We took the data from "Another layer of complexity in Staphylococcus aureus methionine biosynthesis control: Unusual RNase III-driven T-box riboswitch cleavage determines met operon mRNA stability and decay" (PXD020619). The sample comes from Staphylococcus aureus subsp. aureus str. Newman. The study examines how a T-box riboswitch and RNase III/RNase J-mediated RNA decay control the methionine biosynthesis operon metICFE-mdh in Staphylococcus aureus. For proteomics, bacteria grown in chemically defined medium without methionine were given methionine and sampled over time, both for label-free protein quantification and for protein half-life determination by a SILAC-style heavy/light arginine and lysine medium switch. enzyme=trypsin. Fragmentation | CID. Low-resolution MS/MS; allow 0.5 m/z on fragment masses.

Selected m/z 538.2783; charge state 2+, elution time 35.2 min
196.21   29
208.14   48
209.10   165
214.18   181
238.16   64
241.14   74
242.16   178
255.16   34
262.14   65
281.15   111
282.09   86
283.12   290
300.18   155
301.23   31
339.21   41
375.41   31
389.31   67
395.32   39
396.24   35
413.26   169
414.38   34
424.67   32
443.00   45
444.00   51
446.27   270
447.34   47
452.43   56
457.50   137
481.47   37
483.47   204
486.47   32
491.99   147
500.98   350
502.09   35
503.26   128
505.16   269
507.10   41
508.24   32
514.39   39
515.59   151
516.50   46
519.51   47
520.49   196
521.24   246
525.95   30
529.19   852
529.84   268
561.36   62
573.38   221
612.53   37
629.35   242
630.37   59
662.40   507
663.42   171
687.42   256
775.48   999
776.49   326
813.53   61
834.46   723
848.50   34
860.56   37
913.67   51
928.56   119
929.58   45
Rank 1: [Carbamidomethyl]-ALFNPSQNK
Confidence: tentative
Precursor neutral mass: 1074.542 Da
Annotation:
196.21   29 = unknown
208.14   48 = unknown
209.10   165 = unknown
214.18   181 = a2
238.16   64 = unknown
241.14   74 = unknown
242.16   178 = b2
255.16   34 = unknown
262.14   65 = unknown
281.15   111 = unknown
282.09   86 = unknown
283.12   290 = unknown
300.18   155 = unknown
301.23   31 = unknown
339.21   41 = unknown
375.41   31 = unknown
389.31   67 = unknown
395.32   39 = unknown
396.24   35 = unknown
413.26   169 = unknown
414.38   34 = unknown
424.67   32 = unknown
443.00   45 = unknown
444.00   51 = unknown
446.27   270 = unknown
447.34   47 = unknown
452.43   56 = unknown
457.50   137 = unknown
481.47   37 = unknown
483.47   204 = unknown
486.47   32 = unknown
491.99   147 = unknown
500.98   350 = unknown
502.09   35 = unknown
503.26   128 = b4
505.16   269 = unknown
507.10   41 = unknown
508.24   32 = unknown
514.39   39 = unknown
515.59   151 = unknown
516.50   46 = unknown
519.51   47 = unknown
520.49   196 = unknown
521.24   246 = unknown
525.95   30 = unknown
529.19   852 = precursor-H2O^2
529.84   268 = unknown
561.36   62 = unknown
573.38   221 = y5
612.53   37 = unknown
629.35   242 = unknown
630.37   59 = unknown
662.40   507 = unknown
663.42   171 = unknown
687.42   256 = y6 or b6
775.48   999 = unknown
776.49   326 = unknown
813.53   61 = unknown
834.46   723 = y7
848.50   34 = unknown
860.56   37 = unknown
913.67   51 = unknown
928.56   119 = unknown
929.58   45 = unknown